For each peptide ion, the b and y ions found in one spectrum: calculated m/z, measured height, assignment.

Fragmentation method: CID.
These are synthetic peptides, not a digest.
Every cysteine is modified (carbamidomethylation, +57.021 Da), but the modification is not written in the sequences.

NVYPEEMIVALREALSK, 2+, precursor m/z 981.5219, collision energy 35
347.229	3	y3
377.182	8	b3
418.266	3	y4
444.269	1	y8^2
474.235	1	b4
547.309	3	y5
550.345	1	y10^2
603.277	1	b5
615.866	2	y11^2
680.387	3	y12^2
703.410	15	y6
708.371	1	b12^2
732.320	2	b6
744.908	2	y13^2
772.893	2	b13^2
793.435	100	y14^2
808.411	1	b14^2
816.494	14	y7
863.360	3	b7
864.953	1	b15^2
874.966	91	y15^2
887.531	26	y8
908.469	4	b16^2
924.500	6	y16^2
986.599	13	y9
1075.513	4	b9
1099.683	13	y10
1146.550	2	b10
1230.724	11	y11
1259.634	2	b11
1359.766	7	y12
1415.735	4	b12
1488.809	5	y13
1544.778	4	b13
1585.862	46	y14
1615.815	5	b14
1728.899	7	b15
1748.925	5	y15
1815.931	2	b16
1847.994	1	y16

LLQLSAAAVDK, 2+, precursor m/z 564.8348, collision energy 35
227.175	27	b2
252.145	1	y5^2
262.140	19	y2
331.179	2	y7^2
355.234	53	b3
361.208	15	y3
432.245	32	y4
451.751	79	y9^2
468.318	32	b4
503.282	32	y5
508.293	11	y10^2
555.350	35	b5
574.320	41	y6
626.387	11	b6
661.352	100	y7
697.424	15	b7
768.461	10	b8
774.436	96	y8
867.530	16	b9
902.494	96	y9
982.557	4	b10
1015.578	3	y10

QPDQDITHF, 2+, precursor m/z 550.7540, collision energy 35
166.086	21	y1
226.119	4	b2
259.142	3	y4^2
303.145	27	y2
341.146	10	b3
404.193	100	y3
438.198	29	y7^2
468.215	82	b8^2
469.204	1	b4
517.277	37	y4
584.231	2	b5
632.304	31	y5
697.315	11	b6
760.362	8	y6
798.363	3	b7
875.389	6	y7
935.422	13	b8
972.442	2	y8

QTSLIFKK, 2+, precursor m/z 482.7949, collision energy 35
147.113	25	y1
230.114	20	b2
275.208	14	y2
317.146	2	b3
324.726	1	y5^2
368.242	16	y6^2
409.742	16	b7^2
418.766	15	y7^2
422.276	81	y3
430.230	12	b4
535.360	35	y4
543.314	10	b5
648.444	20	y5
690.382	12	b6
735.476	100	y6
818.477	32	b7
836.524	35	y7

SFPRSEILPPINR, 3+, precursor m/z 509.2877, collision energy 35
145.085	1	y2^2
175.119	2	y1
201.627	1	y3^2
235.108	8	b2
250.153	3	y4^2
288.150	1	b5^2
289.162	1	y2
298.679	100	y5^2
332.160	1	b3
355.221	8	y6^2
402.246	3	y3
409.214	7	b7^2
411.763	2	y7^2
465.756	59	b8^2
476.285	3	y8^2
488.262	7	b4
499.299	38	y4
514.282	1	b9^2
562.809	1	b10^2
575.294	1	b5
596.352	84	y5
619.351	1	b11^2
646.378	60	y11^2
676.372	2	b12^2
704.336	3	b6
709.436	2	y6
719.912	1	y12^2
817.420	12	b7
822.520	1	y7
930.504	32	b8
951.562	1	y8
1027.557	1	b9

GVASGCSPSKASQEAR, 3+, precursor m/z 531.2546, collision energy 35
157.097	2	b2
175.119	1	y1
188.103	1	y3^2
228.134	2	b3
246.156	1	y2
252.132	1	y4^2
295.648	1	y5^2
315.166	2	b4
331.167	1	y6^2
372.188	1	b5
375.199	1	y3
395.214	1	y7^2
438.730	1	y8^2
466.219	1	b10^2
487.257	1	y9^2
501.737	1	b11^2
503.257	1	y4
530.773	1	y10^2
545.253	1	b12^2
590.289	1	y5
609.283	1	b13^2
610.788	3	y11^2
619.250	1	b7
639.299	12	y12^2
661.326	1	y6
673.804	2	b14^2
682.815	38	y13^2
709.322	13	b15^2
716.303	1	b8
718.333	100	y14^2
767.868	1	y15^2
789.421	1	y7
803.335	1	b9
876.453	1	y8
931.430	1	b10
973.506	1	y9
1002.467	1	b11
1060.538	1	y10

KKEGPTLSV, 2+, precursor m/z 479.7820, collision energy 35
205.118	53	y2
222.134	2	b4^2
257.197	9	b2
270.661	1	b5^2
318.202	7	y3
321.184	1	b6^2
377.727	29	b7^2
386.240	12	b3
415.735	1	y8^2
419.250	1	y4
421.243	100	b8^2
443.261	6	b4
516.303	9	y5
540.314	3	b5
573.324	15	y6
641.362	19	b6
702.367	12	y7
754.446	75	b7
830.462	34	y8
841.478	13	b8

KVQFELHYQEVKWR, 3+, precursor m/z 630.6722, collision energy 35
181.103	1	y2^2
228.171	3	b2
245.150	1	y3^2
252.152	1	b4^2
316.674	1	b5^2
356.229	2	b3
359.206	1	y5^2
361.198	7	y2
373.216	1	b6^2
423.235	1	y6^2
441.745	16	b7^2
489.293	9	y3
503.298	2	b4
504.767	20	y7^2
523.277	9	b8^2
573.296	20	y8^2
587.306	10	b9^2
588.362	21	y4
632.340	1	b5
651.828	9	b10^2
694.359	9	y10^2
701.362	5	b11^2
717.404	17	y5
745.424	11	b6
765.409	4	b12^2
767.894	23	y11^2
831.923	64	y12^2
845.463	21	y6
858.449	4	b13^2
881.457	100	y13^2
882.483	25	b7
1008.526	22	y7
1045.547	2	b8
1145.585	3	y8
1173.605	1	b9
1258.669	1	y9
1302.648	1	b10
1387.712	1	y10
1401.716	1	b11
1529.811	1	b12
1534.780	1	y11